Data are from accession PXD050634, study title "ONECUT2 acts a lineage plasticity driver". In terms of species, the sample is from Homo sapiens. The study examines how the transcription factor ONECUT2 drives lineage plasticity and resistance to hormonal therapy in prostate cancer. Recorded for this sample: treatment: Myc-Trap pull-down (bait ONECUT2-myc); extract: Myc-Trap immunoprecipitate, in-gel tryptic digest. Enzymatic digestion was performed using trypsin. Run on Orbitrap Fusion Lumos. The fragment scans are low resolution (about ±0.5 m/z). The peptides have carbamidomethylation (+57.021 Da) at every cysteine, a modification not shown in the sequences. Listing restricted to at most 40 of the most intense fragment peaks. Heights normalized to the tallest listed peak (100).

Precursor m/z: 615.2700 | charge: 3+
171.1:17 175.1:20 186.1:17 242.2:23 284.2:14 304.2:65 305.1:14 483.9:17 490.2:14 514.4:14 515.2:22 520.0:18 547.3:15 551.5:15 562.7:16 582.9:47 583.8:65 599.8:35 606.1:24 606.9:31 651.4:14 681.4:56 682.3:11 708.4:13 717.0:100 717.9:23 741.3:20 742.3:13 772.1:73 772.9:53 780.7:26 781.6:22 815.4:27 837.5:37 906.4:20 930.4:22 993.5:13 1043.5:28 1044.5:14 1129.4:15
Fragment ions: b(2)+ 171.1; y(1)+ 175.1; b(3)+ 284.2; y(2)+ 304.2; b(8)++ 483.9; y(4)+ 490.2; b(13)+++ 514.4; y(8)++ 520.0; y(9)++ 599.8; y(10)++ 681.4; y(11)++ 717.0; y(6)+ 741.3; y(12)++ 780.7; y(13)++ 837.5
Best hit: GLLQAYCCHNHADER
P(correct): 0.99
PTMs: only the fixed ones
Calculated monoisotopic mass: 1842.7890 Da
Mass error: -0.4 ppm
Matched intensity: 41%
Cleavages seen: 11 of 14
Protein match: Structural maintenance of chromosomes protein 6 (SMC6, Q96SB8)
Organism: Homo sapiens
Residues whose order the peaks leave open: G1-L2, N10-H11, A12-D13